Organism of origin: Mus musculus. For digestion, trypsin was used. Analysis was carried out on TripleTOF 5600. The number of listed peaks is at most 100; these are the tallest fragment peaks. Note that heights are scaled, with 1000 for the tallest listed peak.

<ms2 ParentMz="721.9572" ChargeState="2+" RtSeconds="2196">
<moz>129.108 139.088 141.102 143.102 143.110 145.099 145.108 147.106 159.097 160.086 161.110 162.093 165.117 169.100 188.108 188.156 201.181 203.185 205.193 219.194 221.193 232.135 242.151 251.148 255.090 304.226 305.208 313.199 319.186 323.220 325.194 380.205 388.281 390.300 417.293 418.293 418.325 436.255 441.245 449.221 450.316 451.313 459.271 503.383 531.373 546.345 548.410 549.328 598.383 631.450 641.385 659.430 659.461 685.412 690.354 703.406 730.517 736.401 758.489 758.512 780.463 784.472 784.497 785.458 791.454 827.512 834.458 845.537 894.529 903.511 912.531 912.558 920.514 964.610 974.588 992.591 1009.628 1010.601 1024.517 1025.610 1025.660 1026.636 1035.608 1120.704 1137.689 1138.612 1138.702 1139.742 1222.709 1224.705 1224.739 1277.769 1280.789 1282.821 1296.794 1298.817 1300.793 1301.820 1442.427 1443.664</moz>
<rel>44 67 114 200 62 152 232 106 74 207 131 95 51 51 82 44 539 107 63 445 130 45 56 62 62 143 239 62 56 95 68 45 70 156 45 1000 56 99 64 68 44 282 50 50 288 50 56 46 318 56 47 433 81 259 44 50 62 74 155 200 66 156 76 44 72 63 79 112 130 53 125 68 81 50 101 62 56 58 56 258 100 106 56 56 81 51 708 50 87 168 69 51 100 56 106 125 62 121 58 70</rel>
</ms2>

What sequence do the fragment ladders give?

Taking the precursor at m/z 721.9572 with its charge of 2+, we get a neutral mass of 1441.900 Da.

y-ion series, C-terminus onward, starting at 19.018 (water plus a proton):
y1 451.313: +432.295 = K(+304.21)
y2 598.383: +147.070 = F
y3 685.412: +87.029 = S
y4 784.497: +99.085 = V
y5 912.558: +128.061 = Q
From the last y ion up to MH+: 530.35 = a gap of unknown composition

b ions in order from the N-terminus, measured from a proton (1.007):
b1 418.293: +417.286 = L/I with the terminal +304.21
b2 531.373: +113.080 = L/I
b3 659.430: +128.057 = Q
b4 758.512: +99.082 = V
b5 845.537: +87.025 = S
b6 992.591: +147.054 = F
Remainder from the last b ion to MH+ minus water: 432.31 = K(+304.21)

The match is the peptide [+304.2054]-ILQVSFK[+304.2054]. Its calculated mass is 1441.912 Da. Caveat: nothing in these steps tells L from I.

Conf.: 99%
Assigned peaks: b1 = 418.29, b3 = 659.43, y2 = 598.38, b2 = 531.37, y1 = 451.31, y3 = 685.41, y6 = 1025.61, tag ion = 305.21, b4 = 758.51, a1 = 390.30, y5-H2O = 894.53, b5 = 845.54, b6-H2O = 974.59, y4 = 784.50, y5 = 912.56, b5-H2O = 827.51, b6 = 992.59, a3 = 631.45, a2 = 503.38, a6 = 964.61